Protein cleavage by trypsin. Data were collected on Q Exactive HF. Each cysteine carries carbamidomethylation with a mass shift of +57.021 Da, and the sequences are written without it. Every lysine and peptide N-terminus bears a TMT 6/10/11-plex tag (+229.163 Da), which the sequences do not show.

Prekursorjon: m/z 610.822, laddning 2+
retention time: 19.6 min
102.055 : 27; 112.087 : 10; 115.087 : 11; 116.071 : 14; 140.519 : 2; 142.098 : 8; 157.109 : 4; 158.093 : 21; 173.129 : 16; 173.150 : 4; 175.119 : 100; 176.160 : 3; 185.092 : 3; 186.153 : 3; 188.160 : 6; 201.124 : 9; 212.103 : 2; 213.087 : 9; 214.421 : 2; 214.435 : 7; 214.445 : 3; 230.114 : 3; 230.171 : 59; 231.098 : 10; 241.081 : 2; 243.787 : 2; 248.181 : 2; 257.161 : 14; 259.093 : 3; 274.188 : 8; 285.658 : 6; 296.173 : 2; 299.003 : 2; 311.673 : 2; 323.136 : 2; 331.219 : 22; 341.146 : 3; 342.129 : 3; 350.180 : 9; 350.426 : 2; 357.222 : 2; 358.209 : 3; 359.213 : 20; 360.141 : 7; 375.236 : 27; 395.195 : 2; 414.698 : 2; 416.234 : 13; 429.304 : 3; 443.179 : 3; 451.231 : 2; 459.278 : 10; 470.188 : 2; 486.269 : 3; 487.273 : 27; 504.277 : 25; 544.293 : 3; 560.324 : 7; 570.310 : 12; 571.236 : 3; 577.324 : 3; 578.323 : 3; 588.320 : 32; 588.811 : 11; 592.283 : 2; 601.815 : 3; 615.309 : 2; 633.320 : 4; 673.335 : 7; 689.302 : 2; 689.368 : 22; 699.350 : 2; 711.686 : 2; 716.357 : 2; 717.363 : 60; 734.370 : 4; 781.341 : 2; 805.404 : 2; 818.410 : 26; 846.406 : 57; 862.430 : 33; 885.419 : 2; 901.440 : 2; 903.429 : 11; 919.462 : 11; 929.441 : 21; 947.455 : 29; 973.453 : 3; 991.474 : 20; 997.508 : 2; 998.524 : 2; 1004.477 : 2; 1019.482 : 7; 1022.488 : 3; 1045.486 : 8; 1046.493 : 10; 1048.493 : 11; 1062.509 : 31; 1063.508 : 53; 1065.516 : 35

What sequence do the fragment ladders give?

The precursor ion at m/z 610.822 carries charge 2+, so its neutral mass is 1219.629 Da.

y-ion series, C-terminus onward, starting at 19.018 (water plus a proton):
y1 175.119: +156.101 = R
y2 274.188: +99.069 = V
y3 375.236: +101.048 = T
y4 504.277: +129.041 = E
y5 633.320: +129.043 = E
y6 734.370: +101.050 = T
y7 805.404: +71.034 = A
y8 862.430: +57.026 = G
The gap from the last y ion to the whole peptide (MH+) is 358.21, which corresponds to E with the terminal +229.16

Here is the b series, read from the N-terminus and starting from a proton (1.007):
b1 359.213: +358.206 = E with the terminal +229.16
b2 416.234: +57.021 = G
b3 487.273: +71.039 = A
b4 588.320: +101.047 = T
b5 717.363: +129.043 = E
b6 846.406: +129.043 = E
b7 947.455: +101.049 = T
Last b ion to MH+ minus water: 255.17 = a mass that would fit R + V

The peptide that matches is EGATEETVR, with a calculated mass of 1219.625 Da.

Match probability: 99%
Ion assignments: 175.119 y1; 717.363 b5; 230.171 tag ion; 846.406 b6; 862.430 y8; 588.320 b4; 947.455 b7; 487.273 b3; 102.055 imm E; 375.236 y3; 818.410 a6; 504.277 y4; 689.368 a5; 331.219 a1; 158.093 y1-NH3; 929.441 b7-H2O; 359.213 b1; 173.129 int(TV-CO); 257.161 y2-NH3; 416.234 b2; 570.310 b4-H2O; 919.462 a7; 112.087 imm R-NH3; 231.098 int(TE); 459.278 a3; 213.087 int(TE-H2O); 201.124 int(TV); 274.188 y2; 360.141 int(TEE); 560.324 a4; 633.320 y5; 157.109 y1-H2O; 734.370 y6; 342.129 int(TEE-H2O); 358.209 y3-NH3; 486.269 y4-H2O; 259.093 int(EE); 601.815 prec-H2O 2+; 230.114 int(GAT); 805.404 y7; 241.081 int(EE-H2O); 699.350 b5-H2O; 212.103 int(GAT-H2O); 357.222 y3-H2O; 615.309 y5-H2O; 716.357 y6-H2O